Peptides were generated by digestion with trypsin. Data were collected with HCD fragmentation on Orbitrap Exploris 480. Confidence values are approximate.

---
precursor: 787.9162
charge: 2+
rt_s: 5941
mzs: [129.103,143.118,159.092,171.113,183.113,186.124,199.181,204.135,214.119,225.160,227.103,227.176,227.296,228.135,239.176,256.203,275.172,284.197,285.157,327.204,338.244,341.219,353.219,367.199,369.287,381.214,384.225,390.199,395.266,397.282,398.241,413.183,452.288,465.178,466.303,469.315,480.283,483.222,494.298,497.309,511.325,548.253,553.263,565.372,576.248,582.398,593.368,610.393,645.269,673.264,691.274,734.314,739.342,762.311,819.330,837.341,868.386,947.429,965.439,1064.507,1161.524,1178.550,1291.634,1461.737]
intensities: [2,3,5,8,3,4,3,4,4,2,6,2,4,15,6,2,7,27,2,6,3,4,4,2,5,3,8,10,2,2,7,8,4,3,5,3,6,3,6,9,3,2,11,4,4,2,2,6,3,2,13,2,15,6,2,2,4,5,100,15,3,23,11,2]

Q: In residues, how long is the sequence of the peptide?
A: It has 14 residues.

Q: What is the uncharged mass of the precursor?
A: It is 1573.818 Da, since (m/z − 1.00728) × 2 gives that value.

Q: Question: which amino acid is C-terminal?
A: Lysine, written K.

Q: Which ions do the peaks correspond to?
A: y2 204.135, y3 275.172, y4 390.199, y5 553.263, y6 739.342, y7 868.386, y8 965.439, y8^2+ 483.222, y9 1064.507, y10 1178.550, y11 1291.634, y13 1461.737, b2 171.113, b3 284.197, b4 397.282, b5 511.325, b6 610.393, y1-18 129.103, y2-18 186.124, y8-18 947.429, y10-17 1161.524, b5-17 494.298, b6-17 593.368, a2 143.118, a3 256.203, a4 369.287, a6 582.398, II-28 internal 199.181, NV internal 214.119, PE internal 227.103, II internal 227.176, IN internal 228.135, INV internal 327.204, IIN internal 341.219, GIIN internal 398.241, PEW internal 413.183, WYD internal 465.178, PEWY internal 576.248, PEWYD internal 691.274, PEWYDA internal 762.311, imm. W 159.092

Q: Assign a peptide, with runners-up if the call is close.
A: IGIINVPEWYDAGK, 99%

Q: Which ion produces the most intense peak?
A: mz=965.439; ion=y8; description=the last 8 residues (PEWYDAGK), charge 1+